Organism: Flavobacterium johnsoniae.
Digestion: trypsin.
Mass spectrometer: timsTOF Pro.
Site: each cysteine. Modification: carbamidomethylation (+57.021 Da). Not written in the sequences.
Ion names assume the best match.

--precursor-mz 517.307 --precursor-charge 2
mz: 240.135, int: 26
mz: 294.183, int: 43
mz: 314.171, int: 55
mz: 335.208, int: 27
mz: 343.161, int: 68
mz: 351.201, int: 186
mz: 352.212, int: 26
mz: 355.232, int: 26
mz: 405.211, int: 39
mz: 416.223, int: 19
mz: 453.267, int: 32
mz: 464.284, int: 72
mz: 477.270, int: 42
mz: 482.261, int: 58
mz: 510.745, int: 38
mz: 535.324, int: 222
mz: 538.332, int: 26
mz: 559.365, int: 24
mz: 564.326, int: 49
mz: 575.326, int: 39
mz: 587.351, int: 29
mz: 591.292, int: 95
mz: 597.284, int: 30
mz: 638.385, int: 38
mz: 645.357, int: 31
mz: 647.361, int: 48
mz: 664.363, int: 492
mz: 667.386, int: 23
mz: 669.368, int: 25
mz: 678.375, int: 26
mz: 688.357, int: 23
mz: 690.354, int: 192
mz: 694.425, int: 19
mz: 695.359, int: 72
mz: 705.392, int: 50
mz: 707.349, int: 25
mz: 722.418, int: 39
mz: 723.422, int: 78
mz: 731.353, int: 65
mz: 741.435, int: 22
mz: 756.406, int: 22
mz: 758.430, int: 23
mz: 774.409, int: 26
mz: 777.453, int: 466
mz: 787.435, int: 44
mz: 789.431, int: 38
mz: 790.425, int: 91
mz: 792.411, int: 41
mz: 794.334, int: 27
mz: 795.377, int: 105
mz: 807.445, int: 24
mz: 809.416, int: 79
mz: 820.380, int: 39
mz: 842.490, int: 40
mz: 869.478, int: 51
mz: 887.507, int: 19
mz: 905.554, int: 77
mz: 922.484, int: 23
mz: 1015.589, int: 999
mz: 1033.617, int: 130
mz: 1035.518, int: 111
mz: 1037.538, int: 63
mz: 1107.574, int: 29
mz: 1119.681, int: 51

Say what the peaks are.
240.14 b2-NH3+
294.18 y2+
314.17 int IEA
351.20 y3+
464.28 y4+
482.26 b4-NH3+
535.32 y5+
664.36 y6+
722.42 b7-H2O+
777.45 y7+
869.48 b8-H2O+
887.51 b8+
905.55 y8+

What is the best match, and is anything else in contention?
QKIEAIGFK
Posterior probability: 99%

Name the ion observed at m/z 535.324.
The ion y5+ accounts for m/z 535.324: the last 5 residues (AIGFK), charge 1+.

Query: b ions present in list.
b8.